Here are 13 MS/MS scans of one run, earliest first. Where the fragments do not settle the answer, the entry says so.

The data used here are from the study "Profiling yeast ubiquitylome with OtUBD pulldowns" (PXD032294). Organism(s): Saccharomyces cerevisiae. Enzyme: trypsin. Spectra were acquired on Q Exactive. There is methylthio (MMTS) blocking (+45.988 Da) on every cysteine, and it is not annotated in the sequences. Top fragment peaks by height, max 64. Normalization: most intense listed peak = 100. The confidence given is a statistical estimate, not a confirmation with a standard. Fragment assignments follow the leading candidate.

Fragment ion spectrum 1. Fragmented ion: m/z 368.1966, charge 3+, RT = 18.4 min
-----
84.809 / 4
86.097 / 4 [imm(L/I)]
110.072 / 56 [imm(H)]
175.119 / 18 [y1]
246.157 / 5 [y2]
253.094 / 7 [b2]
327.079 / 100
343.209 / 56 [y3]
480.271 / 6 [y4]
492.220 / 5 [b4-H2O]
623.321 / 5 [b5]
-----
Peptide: HDKELHPAR, firm, 99%
Mods: none; Calculated mass: 1101.5679 Da; Matched intensity: 61%; Bond coverage: 5 of 8; From protein: ATP-dependent RNA helicase DBP9 (DBP9, Q06218)

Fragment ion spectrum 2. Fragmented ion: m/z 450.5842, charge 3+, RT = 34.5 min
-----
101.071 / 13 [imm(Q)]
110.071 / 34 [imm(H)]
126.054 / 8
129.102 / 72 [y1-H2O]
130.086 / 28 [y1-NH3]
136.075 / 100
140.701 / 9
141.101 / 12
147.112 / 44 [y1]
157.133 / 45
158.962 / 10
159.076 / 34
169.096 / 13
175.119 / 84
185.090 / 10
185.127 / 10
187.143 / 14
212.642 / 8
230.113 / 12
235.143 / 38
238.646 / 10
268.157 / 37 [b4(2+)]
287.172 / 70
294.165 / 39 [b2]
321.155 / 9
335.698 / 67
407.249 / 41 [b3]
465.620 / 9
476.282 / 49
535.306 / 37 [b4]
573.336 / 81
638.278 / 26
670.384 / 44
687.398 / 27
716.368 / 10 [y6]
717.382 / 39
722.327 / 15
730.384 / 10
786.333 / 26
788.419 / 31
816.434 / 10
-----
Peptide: RHLQVNNNNLK, firm, 99%
Mods: none; Calculated mass: 1348.7324 Da; Matched intensity: 28%; Bond coverage: 5 of 10; From protein: Uncharacterized protein YHR097C (YHR097C, P38809)

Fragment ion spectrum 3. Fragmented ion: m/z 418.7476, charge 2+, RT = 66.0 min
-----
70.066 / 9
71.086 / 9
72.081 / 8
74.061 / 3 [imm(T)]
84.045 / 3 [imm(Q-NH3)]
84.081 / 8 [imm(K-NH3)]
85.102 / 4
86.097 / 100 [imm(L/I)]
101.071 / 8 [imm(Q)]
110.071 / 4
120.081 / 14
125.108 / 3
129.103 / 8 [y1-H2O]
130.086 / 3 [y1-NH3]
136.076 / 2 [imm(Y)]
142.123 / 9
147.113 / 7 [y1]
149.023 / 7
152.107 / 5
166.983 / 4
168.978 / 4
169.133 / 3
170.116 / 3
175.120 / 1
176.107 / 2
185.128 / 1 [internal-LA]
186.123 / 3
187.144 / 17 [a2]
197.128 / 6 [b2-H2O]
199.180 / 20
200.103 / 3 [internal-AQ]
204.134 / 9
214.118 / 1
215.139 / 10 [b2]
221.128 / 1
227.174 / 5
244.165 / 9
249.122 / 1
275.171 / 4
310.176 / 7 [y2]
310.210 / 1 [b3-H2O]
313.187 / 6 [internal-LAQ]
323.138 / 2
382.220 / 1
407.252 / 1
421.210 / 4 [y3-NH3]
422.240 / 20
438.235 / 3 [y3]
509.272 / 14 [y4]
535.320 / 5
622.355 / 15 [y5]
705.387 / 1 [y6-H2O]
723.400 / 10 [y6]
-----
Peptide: LTLAQYK, firm, 99%
Mods: none; Calculated mass: 835.4804 Da; Matched intensity: 58%; Bond coverage: 6 of 6; From protein: U3 small nucleolar RNA-associated protein 22 (UTP22, P53254)

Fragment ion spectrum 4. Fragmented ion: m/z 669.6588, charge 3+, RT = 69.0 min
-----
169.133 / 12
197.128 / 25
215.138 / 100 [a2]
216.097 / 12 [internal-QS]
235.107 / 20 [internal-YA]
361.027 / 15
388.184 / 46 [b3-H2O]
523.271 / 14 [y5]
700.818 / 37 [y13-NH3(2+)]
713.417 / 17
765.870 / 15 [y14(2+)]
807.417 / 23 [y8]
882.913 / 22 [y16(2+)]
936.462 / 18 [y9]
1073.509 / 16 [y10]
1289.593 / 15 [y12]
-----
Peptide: EIYAIQSEHEGNISSTTK, good, 90%
Mods: none; Calculated mass: 2005.9593 Da; Matched intensity: 83%; Bond coverage: 7 of 17; From protein: Putative protease AXL1 (AXL1, P40851)

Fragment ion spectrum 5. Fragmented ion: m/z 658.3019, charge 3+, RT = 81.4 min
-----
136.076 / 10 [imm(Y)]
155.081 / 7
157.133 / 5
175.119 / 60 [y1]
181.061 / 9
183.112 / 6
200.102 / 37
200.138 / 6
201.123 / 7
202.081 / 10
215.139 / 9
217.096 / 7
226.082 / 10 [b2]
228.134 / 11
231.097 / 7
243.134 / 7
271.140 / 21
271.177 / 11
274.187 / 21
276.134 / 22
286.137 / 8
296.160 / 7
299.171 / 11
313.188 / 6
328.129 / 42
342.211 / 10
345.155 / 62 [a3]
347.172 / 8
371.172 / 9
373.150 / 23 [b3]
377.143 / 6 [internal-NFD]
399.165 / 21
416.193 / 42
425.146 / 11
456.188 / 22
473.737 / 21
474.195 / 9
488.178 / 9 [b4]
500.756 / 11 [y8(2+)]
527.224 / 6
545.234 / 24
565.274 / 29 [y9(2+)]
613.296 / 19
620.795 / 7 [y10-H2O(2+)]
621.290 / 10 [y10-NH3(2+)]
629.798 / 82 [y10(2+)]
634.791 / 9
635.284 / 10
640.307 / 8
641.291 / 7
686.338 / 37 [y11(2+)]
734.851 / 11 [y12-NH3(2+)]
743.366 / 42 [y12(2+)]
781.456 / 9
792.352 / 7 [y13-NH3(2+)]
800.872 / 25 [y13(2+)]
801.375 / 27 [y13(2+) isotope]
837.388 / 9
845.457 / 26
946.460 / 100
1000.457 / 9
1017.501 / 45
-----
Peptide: [Gln->pyro-Glu]-QNFDNIEETGNRYPHR, firm, 99%
Mods: cyclisation to pyroglutamate on the N-terminus; Calculated mass: 1971.8824 Da; Matched intensity: 39%; Bond coverage: 8 of 15; From protein: Clustered mitochondria protein 1 (CLU1, Q03690)

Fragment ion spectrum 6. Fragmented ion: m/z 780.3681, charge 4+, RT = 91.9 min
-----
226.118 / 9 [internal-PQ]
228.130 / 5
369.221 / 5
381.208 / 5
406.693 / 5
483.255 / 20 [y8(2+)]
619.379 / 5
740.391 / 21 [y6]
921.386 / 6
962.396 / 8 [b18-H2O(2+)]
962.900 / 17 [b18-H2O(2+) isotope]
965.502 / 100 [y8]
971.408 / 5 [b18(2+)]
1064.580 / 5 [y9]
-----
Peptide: DSNKPHKDSTDQDDDAATIVPQTLTYSR, tentative, 60%

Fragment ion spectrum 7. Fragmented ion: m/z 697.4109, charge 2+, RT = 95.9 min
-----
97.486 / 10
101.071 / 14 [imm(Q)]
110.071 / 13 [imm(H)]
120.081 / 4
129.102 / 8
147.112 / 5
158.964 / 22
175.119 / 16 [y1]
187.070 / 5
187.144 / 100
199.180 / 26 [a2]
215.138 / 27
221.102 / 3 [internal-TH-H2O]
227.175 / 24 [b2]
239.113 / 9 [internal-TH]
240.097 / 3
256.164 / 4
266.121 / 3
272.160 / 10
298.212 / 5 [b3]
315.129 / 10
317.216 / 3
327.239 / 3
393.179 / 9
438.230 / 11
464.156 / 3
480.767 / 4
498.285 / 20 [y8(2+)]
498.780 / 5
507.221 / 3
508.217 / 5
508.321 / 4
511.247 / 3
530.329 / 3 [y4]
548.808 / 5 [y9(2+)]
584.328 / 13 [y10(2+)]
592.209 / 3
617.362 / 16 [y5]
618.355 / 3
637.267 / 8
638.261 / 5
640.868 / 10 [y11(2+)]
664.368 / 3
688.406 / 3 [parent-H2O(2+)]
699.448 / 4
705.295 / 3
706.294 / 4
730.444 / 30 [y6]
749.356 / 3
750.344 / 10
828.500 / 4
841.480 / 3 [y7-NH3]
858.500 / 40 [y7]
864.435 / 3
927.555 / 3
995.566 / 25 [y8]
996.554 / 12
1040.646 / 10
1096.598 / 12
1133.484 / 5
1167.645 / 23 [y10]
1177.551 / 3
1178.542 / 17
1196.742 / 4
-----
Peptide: ILATHQLSLIER, firm, 99%
Mods: none; Calculated mass: 1392.8089 Da; Matched intensity: 44%; Bond coverage: 9 of 11; From protein: Oligomycin resistance ATP-dependent permease YOR1 (YOR1, P53049)

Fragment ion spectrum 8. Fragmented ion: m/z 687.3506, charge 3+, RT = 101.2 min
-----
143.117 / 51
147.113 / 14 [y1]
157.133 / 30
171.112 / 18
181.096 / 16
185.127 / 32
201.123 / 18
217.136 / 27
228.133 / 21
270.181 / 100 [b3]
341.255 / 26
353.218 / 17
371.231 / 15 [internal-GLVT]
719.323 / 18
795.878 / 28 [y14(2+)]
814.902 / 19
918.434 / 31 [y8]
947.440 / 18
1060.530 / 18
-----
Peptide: VGLVTPTVM[Oxidation]DIHTSEM[Oxidation]GIK, tentative, 60%

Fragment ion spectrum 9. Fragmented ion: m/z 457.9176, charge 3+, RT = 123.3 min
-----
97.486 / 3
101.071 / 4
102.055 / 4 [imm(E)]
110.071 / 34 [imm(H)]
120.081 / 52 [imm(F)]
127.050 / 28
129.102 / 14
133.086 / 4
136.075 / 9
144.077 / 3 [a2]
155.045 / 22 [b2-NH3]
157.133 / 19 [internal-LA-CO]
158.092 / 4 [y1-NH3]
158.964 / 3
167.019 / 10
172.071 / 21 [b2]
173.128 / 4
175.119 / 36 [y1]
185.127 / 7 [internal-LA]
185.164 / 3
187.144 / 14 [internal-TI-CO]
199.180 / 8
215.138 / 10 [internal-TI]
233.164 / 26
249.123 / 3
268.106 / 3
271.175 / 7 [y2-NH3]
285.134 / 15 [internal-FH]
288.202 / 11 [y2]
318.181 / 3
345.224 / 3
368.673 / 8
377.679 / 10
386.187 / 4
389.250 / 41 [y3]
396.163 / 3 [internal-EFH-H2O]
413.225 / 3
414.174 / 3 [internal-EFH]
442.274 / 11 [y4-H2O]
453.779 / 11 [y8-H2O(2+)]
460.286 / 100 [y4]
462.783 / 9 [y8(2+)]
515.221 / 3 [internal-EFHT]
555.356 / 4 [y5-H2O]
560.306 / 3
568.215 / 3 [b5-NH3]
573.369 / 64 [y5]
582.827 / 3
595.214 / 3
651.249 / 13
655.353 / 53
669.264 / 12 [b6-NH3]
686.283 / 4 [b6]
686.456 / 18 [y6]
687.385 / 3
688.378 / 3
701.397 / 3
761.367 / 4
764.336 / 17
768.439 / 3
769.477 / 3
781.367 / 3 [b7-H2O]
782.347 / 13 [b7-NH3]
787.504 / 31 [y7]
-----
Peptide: GNEFHTILATLR, firm, 99%
Mods: none; Calculated mass: 1370.7306 Da; Matched intensity: 69%; Bond coverage: 9 of 11; From protein: Pre-rRNA-processing protein RIX1 (RIX1, P38883)

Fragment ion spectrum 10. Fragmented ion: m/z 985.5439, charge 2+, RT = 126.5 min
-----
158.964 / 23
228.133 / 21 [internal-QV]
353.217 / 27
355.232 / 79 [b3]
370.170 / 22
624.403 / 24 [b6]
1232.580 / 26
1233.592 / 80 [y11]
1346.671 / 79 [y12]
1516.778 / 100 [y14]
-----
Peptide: ILQVGIINSETGEIEQVK, tentative, 60%

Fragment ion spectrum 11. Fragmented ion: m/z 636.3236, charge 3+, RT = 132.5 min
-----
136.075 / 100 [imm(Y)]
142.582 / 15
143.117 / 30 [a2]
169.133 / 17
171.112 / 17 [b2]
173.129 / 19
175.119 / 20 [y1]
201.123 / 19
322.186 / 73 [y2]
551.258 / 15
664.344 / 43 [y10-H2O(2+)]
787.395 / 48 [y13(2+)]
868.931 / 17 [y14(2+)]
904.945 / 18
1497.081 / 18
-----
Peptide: VAYGNGLRPDIWQDFR, good, 90%
Mods: none; Calculated mass: 1905.9486 Da; Matched intensity: 74%; Bond coverage: 4 of 15; From protein: Very long-chain fatty acid transport protein (FAT1, P38225)

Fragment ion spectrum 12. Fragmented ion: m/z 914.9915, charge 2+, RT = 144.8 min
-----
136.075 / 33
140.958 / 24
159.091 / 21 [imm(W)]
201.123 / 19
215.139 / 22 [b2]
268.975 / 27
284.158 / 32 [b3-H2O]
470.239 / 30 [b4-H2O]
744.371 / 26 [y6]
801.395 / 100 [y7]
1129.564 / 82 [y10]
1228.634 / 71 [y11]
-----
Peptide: LTSWIVSQIGPEIEEK, good, 90%
Mods: none; Calculated mass: 1827.9618 Da; Matched intensity: 79%; Bond coverage: 5 of 15; From protein: Nucleoporin NUP145 (NUP145, P49687)

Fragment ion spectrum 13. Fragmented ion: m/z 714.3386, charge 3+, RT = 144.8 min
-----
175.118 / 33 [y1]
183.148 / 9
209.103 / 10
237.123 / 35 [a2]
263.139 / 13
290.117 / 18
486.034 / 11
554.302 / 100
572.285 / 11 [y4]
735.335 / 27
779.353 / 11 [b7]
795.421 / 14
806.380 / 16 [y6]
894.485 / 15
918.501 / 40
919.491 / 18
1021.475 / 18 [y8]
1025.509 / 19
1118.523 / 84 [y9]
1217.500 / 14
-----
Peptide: TYISENALMPSQAYSYFR, good, 90%
Mods: none; Calculated mass: 2139.9935 Da; Matched intensity: 40%; Bond coverage: 6 of 17; From protein: GPI transamidase component GAA1 (GAA1, P39012)